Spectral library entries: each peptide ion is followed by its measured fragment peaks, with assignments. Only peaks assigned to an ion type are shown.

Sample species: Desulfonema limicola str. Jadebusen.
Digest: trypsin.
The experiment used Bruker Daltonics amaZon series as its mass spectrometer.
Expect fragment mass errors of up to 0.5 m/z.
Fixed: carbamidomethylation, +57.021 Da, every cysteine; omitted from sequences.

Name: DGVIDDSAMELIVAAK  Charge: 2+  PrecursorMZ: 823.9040
272.0 420 b3
289.2 798 y3
388.4 999 y4
501.5 423 y5
614.5 488 y6
688.8 172 y13²⁺
702.4 180 b7
743.5 332 y7
773.4 529 b8
815.4 341 prec-H2O²⁺
874.6 866 y8
945.6 279 y9
1014.5 295 y10-H2O
1146.7 410 b11
1259.7 876 b12
1262.7 870 y12
1358.8 752 b13
1375.9 591 y13
1376.9 262 y13 isotope
1429.7 469 b14
1500.9 435 b15
How sure: 0.99

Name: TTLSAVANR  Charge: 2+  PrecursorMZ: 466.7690
203.0 64 b2
289.1 120 y2
298.1 63 b3-H2O
356.8 47 y7-H2O²⁺
360.3 157 y3
365.8 108 y7²⁺
385.3 34 b4-H2O
403.3 44 b4
456.3 79 b5-H2O
457.9 999 prec-H2O²⁺
459.4 261 y4
474.3 107 b5
530.5 260 y5
573.4 115 b6
617.5 174 y6
730.5 153 y7
How sure: 0.99

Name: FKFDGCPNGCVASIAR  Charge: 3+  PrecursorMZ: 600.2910
258.2 190 b2-H2O
417.7 108 y8²⁺
446.4 327 y4
517.5 768 y5
522.9 348 y10²⁺
594.5 999 prec-H2O³⁺
616.7 203 y6
631.7 310 y12²⁺
641.9 180 b11²⁺
755.5 356 b6
762.4 246 y14²⁺
How sure: 0.99

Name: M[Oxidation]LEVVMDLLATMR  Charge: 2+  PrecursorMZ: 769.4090
306.3 55 y2
407.3 70 y3
478.4 95 y4
760.7 999 prec-H2O²⁺
802.5 60 y7-NH3
819.5 174 y7
1049.6 47 y9
How sure: 0.95

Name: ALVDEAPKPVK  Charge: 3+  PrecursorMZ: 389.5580
157.0 178 a2
185.1 188 b2
366.0 23 y10³⁺
384.7 23 y7²⁺
442.4 120 y8²⁺
491.9 999 y9²⁺
548.4 33 y10²⁺
How sure: 0.99